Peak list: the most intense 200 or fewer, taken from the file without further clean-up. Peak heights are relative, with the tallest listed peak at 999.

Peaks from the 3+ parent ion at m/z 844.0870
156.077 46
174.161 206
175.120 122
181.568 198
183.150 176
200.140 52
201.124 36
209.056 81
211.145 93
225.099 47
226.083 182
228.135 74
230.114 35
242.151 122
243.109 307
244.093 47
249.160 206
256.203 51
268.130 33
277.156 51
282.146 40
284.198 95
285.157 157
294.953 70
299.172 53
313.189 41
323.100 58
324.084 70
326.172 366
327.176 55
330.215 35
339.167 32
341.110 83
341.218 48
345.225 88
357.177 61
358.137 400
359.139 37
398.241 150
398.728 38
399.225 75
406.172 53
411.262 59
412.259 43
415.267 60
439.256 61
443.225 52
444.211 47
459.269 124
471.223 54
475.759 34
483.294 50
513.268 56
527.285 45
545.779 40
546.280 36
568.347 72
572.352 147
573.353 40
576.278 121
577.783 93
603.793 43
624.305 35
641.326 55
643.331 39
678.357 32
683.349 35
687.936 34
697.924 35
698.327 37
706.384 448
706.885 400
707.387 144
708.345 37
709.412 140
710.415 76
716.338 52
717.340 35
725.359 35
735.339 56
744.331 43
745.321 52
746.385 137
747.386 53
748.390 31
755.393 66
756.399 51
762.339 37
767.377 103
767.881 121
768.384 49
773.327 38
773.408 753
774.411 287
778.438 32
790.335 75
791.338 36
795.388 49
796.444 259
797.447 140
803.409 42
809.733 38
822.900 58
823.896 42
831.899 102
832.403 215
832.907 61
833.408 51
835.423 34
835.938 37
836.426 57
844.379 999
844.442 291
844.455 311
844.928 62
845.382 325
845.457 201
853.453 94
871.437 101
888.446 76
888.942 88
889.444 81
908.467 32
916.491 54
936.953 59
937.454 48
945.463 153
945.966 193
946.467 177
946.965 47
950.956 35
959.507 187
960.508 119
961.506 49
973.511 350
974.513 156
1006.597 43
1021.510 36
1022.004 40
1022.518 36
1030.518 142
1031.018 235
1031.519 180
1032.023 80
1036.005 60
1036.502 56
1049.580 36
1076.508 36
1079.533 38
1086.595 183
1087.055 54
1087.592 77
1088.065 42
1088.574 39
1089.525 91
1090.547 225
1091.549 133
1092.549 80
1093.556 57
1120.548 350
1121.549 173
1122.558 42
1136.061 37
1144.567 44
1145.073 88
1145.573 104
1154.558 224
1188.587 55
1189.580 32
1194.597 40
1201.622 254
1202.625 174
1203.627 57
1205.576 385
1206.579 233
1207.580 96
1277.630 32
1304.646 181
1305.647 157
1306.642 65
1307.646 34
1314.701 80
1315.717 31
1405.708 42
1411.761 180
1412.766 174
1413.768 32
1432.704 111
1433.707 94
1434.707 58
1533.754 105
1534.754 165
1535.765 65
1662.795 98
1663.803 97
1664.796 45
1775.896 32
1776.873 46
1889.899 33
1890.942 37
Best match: NQDIK(ac)NLETQVDMYSHLNK(ac)R - 90%
Modifications: acetylation on K5 and acetylation on K19; Precursor error: +4.3 ppm; Cleavages seen: 18 of 19; Protein: Hsp90 co-chaperone Cdc37 (CDC37, P06101); Position in protein: 46-65; Taxon: Saccharomyces cerevisiae
Ion assignments: 175.120 is y1, 225.099 is b2-H2O, 226.083 is b2-NH3, 243.109 is b2, 341.110 is b3-NH3, 345.225 is y2, 357.177 is int QDI, 358.137 is b3, 359.139 is b3 iso1, 398.241 is int IK(ac)N, 398.728 is y6++, 399.225 is int DIK(ac), 443.225 is a4, 444.211 is int TQVD, 459.269 is y3, 471.223 is b4, 513.268 is int DIK(ac)N, 527.285 is int QDIK(ac), 545.779 is y8++, 546.280 is y8++ iso1, 572.352 is y4, 573.353 is y4 iso1, 624.305 is b5-NH3, 641.326 is b5, 708.345 is y11-NH3++, 709.412 is y5, 710.415 is y5 iso1, 767.377 is y12++, 767.881 is y12++ iso1, 768.384 is y12++ iso2, 778.438 is y6-H2O, 796.444 is y6, 797.447 is y6 iso1, 822.900 is y13-H2O++, 831.899 is y13++, 888.446 is y14++, 888.942 is y14++ iso1, 889.444 is y14++ iso2, 936.953 is y15-NH3++, 937.454 is y15-NH3++ iso1, 945.463 is y15++, 945.966 is y15++ iso1, 946.467 is y15++ iso2, 946.965 is y15++ iso3, 959.507 is y7, 960.508 is y7 iso1, 961.506 is y7 iso2, 1021.510 is y16-H2O++, 1022.004 is y16-H2O++ iso1, 1030.518 is y16++, 1031.018 is y16++ iso1, 1031.519 is y16++ iso2, 1032.023 is y16++ iso3, 1087.055 is y17++, 1090.547 is y8, 1091.549 is y8 iso1, 1092.549 is y8 iso2, 1093.556 is y8 iso3, 1136.061 is y18-NH3++, 1144.567 is y18++, 1145.073 is y18++ iso1, 1145.573 is y18++ iso2, 1205.576 is y9, 1206.579 is y9 iso1, 1207.580 is y9 iso2, 1304.646 is y10, 1305.647 is y10 iso1, 1306.642 is y10 iso2, 1307.646 is y10 iso3, 1432.704 is y11, 1433.707 is y11 iso1, 1434.707 is y11 iso2, 1533.754 is y12, 1534.754 is y12 iso1, 1535.765 is y12 iso2, 1662.795 is y13, 1663.803 is y13 iso1, 1664.796 is y13 iso2

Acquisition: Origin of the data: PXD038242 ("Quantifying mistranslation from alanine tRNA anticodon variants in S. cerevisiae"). Biological source: Saccharomyces cerevisiae. The study measures how much alanine is wrongly incorporated into yeast proteins when cells express one of 57 alanine tRNAs with altered anticodons. Each strain carries a single-copy plasmid with one tRNA variant under doxycycline induction, and the proteome is analysed by LC-MS/MS to detect substitutions of the codon-specified amino acid by alanine. Sample conditions: material: cells; medium: medium lacking leucine and uracil. Cleaved with trypsin. Acquisition: HCD on Orbitrap Eclipse.